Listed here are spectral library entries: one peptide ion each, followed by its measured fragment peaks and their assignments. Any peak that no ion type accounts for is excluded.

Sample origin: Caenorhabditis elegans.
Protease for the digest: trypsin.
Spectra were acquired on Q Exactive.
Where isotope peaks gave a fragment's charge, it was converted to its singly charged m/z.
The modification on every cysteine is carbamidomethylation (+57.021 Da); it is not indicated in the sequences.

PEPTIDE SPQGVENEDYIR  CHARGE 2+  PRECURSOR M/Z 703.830
157.097|268 <a2>
167.080|37 <b2-H2O>
175.119|163 <y1>
185.092|97 <b2>
186.088|51 <int QG>
226.118|187 <int PQ>
283.142|50 <int PQG>
295.139|59 <b3-H2O>
313.150|55 <b3>
370.172|104 <b4>
451.266|193 <y3>
566.291|39 <y4>
695.332|144 <y5>
809.375|305 <y6>
938.423|503 <y7>
1037.491|40 <y8>
1094.510|1000 <y9>
1204.557|103 <y10-H2O>
1205.549|116 <y10-NH3>
1222.565|74 <y10>
1319.627|304 <y11>
Estimated probability: 99%

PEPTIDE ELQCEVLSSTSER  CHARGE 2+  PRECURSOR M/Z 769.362
175.119|163 <y1>
215.139|88 <a2>
353.182|405 <b3-H2O>
492.244|92 <y4>
579.274|247 <y5>
639.292|189 <y11-H2O^2>
666.305|797 <y6>
779.389|1000 <y7>
878.453|223 <y8>
1007.506|247 <y9>
1167.535|506 <y10>
Estimated probability: 99%

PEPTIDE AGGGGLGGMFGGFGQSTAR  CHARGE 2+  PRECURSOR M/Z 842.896
175.118|46 <y1>
229.094|43 <int GGGG>
246.156|37 <y2>
272.135|36 <a5>
300.129|64 <b5>
385.217|213 <a6>
413.213|32 <b6>
434.234|30 <y4>
452.225|128 <b7-H2O>
509.243|55 <b8-H2O>
619.317|77 <y6>
640.290|29 <b9-H2O>
823.400|101 <y8>
880.424|646 <y9>
1027.493|706 <y10>
1158.533|174 <y11>
1215.560|339 <y12>
1272.575|1000 <y13>
Estimated probability: 99%

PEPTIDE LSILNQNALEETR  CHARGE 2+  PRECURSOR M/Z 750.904
175.118|367 <y1>
201.123|903 <b2>
296.196|1000 <b3-H2O>
314.206|346 <b3>
405.209|340 <y3>
832.420|608 <y7>
1074.520|873 <y9>
Estimated probability: 99%

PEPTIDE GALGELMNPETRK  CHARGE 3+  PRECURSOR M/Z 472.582
147.113|298 <y1>
300.154|448 <int LGE>
315.680|116 <y5^2>
404.261|124 <y3>
438.223|75 <y7^2>
494.766|109 <y8^2>
630.356|1000 <y5>
744.400|511 <y6>
875.440|409 <y7>
1174.586|692 <y10>
Estimated probability: 99%